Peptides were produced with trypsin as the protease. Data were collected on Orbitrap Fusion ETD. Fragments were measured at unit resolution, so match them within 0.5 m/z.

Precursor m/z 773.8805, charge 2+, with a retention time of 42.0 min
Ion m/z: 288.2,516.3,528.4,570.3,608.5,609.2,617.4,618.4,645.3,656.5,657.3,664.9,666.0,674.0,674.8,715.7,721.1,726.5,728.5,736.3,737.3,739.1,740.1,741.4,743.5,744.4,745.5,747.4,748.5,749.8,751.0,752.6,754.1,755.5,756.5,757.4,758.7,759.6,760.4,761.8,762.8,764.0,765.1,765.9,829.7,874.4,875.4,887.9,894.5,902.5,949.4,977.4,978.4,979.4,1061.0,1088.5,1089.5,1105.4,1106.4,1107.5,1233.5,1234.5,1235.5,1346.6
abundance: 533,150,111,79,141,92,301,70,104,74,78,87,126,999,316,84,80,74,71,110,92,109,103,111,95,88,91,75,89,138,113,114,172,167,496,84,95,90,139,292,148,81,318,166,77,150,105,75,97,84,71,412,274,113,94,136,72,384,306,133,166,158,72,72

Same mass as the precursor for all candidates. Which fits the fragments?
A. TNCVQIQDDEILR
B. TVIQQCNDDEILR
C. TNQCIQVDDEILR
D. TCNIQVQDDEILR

TVIQQCNDDEILR, candidate B. Count of matched b and y ions: 5 for A, 12 for B, 5 for C and 4 for D.

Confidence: high
Peaks accounted for: y2 (288.2) | y5 (645.3) | y6 (760.4) | y7 (874.4) | y8 (977.4) | y9 (1105.4) | y10 (1233.5) | y10²⁺ (617.4) | y11 (1346.6) | y11²⁺ (674.0) | b5 (570.3) | b8 (902.5) | precursor-H2O²⁺ (765.1) | y7 M+1 (875.4) | y8 M+1 (978.4) | y9 M+1 (1106.4) | y10 M+1 (1234.5)